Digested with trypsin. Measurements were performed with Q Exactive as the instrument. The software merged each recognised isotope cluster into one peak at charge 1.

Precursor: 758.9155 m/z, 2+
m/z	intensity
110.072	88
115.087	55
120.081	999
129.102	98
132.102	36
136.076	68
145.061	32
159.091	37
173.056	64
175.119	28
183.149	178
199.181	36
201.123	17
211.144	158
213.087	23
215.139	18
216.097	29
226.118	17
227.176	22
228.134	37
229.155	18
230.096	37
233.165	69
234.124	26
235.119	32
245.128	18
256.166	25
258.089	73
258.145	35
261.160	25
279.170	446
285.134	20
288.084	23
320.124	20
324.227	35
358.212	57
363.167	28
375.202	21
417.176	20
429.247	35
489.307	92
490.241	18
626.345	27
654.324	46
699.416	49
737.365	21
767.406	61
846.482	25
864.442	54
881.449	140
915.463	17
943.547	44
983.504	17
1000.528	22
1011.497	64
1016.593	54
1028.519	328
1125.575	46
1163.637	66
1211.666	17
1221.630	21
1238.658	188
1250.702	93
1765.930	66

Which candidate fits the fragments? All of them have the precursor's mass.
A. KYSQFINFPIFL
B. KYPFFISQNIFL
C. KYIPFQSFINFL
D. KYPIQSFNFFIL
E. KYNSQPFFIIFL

A, sequence KYSQFINFPIFL. Series b and y, matched ions: 9 for A, 4 for B, 3 for C, 2 for D and 4 for E.

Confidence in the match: confident, 99%
Annotation:
120.081: imm. F
132.102: y1
136.076: imm. Y
183.149: internal PI-28
211.144: internal PI
216.097: internal SQ
228.134: internal IN
245.128: internal FP
261.160: y2-18
279.170: y2
358.212: internal FPI
363.167: internal SQF
375.202: b6-18^2
489.307: y4
654.324: b5
767.406: b6
846.482: y7-17
881.449: b7
1000.528: a8
1011.497: b8-17
1028.519: b8
1125.575: b9
1221.630: b10-17
1238.658: b10